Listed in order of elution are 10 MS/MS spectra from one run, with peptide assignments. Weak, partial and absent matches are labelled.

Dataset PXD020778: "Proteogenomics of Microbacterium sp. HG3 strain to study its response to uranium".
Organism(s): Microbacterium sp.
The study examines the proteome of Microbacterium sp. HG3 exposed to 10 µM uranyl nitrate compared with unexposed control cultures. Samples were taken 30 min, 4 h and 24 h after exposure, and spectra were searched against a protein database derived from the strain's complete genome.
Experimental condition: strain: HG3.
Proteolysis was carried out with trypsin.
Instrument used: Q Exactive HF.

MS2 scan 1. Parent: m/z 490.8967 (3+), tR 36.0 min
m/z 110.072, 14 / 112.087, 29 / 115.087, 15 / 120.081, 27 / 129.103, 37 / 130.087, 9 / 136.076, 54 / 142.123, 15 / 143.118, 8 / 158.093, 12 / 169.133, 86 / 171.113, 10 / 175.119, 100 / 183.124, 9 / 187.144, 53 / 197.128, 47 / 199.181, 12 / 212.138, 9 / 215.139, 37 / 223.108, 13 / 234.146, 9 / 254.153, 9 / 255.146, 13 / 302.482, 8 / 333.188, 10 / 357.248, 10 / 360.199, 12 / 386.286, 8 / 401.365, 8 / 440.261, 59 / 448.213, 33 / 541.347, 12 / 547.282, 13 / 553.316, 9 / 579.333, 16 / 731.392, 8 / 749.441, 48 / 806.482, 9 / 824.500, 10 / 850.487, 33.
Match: no reliable match

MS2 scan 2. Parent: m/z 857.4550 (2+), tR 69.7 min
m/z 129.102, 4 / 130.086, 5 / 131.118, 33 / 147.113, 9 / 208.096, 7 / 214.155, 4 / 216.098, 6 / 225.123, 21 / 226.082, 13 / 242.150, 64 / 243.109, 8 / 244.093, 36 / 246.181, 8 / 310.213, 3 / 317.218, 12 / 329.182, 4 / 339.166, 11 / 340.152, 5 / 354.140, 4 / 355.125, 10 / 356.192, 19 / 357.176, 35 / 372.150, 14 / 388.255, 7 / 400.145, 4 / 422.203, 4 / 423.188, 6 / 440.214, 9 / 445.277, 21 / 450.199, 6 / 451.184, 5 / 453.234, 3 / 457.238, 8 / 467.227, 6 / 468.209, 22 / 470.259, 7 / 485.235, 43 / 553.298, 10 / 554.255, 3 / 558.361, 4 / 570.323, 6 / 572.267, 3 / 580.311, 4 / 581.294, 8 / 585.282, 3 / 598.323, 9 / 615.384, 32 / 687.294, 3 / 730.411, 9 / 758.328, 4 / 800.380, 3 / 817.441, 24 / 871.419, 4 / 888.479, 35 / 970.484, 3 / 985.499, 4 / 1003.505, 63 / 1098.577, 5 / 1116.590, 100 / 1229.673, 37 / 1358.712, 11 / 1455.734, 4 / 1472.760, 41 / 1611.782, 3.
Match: no confident match

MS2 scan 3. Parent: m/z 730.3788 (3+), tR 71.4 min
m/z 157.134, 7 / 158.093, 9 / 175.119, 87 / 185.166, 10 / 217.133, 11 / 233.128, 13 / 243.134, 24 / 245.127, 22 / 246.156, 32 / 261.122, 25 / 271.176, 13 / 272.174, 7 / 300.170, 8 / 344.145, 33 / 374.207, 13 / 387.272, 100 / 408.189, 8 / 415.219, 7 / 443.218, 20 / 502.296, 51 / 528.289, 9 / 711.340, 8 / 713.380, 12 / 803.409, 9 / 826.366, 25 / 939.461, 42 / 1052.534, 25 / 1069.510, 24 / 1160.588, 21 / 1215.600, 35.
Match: unidentified

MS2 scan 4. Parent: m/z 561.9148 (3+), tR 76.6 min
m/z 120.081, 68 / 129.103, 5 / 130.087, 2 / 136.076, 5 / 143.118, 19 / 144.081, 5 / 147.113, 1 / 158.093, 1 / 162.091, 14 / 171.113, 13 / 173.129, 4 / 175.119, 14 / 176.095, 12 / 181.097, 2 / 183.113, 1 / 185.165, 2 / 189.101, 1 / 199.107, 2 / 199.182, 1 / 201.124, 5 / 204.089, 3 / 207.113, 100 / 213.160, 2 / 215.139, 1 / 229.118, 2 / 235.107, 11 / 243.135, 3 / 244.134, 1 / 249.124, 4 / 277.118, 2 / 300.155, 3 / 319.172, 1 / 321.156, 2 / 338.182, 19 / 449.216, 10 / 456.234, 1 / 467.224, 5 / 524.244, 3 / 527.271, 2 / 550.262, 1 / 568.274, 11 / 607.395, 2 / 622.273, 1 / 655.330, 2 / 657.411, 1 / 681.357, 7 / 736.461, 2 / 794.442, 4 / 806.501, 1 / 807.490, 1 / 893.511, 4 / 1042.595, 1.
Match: no peptide assigned

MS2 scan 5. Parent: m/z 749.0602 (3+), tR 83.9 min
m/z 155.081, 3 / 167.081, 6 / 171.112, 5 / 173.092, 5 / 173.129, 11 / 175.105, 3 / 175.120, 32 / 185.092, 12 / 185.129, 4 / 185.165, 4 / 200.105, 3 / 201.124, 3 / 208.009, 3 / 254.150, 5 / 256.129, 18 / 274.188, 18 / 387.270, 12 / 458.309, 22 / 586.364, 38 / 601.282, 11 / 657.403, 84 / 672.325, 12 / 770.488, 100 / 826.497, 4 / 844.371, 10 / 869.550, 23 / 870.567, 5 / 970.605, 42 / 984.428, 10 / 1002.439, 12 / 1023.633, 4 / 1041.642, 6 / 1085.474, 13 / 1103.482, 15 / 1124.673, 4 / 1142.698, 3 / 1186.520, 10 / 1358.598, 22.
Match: none found

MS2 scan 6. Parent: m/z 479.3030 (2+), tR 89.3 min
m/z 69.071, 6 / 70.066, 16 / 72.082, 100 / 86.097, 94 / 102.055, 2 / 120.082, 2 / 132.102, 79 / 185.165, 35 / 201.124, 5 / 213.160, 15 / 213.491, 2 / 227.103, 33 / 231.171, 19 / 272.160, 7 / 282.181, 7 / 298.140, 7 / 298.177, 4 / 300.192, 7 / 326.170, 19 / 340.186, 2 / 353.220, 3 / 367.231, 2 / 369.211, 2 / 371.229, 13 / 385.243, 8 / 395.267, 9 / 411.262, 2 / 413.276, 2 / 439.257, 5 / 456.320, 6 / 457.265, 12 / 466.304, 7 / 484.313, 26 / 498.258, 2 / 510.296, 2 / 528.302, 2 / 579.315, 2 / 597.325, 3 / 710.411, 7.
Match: none found

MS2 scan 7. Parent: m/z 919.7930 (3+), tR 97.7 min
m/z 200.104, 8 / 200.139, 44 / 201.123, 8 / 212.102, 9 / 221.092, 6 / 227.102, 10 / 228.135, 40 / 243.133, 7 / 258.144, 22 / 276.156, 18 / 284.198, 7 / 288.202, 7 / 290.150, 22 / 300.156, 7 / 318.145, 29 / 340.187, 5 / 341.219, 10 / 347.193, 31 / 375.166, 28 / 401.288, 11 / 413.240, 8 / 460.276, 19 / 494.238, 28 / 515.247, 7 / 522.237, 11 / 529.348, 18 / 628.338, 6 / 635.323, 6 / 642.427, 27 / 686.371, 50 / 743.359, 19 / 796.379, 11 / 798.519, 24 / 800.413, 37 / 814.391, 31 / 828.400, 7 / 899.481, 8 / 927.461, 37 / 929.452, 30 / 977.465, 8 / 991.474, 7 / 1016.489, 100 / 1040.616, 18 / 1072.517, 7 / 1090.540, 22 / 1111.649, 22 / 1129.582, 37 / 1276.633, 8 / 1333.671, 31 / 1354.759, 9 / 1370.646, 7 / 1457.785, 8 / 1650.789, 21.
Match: unidentified

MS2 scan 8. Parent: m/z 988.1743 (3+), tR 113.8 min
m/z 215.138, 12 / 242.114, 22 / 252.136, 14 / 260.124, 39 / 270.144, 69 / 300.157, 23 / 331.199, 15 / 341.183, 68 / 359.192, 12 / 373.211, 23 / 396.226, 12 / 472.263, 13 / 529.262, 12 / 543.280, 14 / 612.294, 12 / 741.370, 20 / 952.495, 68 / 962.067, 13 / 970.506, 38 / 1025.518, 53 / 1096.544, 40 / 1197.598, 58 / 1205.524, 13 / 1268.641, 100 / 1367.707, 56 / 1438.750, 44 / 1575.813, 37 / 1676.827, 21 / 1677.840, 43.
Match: unidentified
A peptide near this m/z would explain some peaks: VSTALDAALTDAGVTHAVATAGNLFNASFR (3+, m/z 987.84): b4 359.192, y6 741.370, y9 1025.518, y11 1197.598, y12 1268.641, y13 1367.707, y14 1438.750, y15 1575.813

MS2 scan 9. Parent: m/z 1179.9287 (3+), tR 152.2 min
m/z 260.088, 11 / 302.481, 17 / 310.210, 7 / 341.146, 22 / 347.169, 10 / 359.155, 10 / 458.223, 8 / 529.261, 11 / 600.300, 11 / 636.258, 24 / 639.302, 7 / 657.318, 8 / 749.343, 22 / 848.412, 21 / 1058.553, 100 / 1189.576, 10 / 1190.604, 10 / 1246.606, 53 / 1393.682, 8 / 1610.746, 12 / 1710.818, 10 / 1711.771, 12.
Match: unknown

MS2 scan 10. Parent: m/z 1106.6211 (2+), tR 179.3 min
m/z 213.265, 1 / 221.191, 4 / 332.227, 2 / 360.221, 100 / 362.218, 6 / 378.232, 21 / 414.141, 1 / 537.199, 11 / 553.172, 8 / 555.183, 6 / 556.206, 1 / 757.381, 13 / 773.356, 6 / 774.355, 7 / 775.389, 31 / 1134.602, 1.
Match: unassigned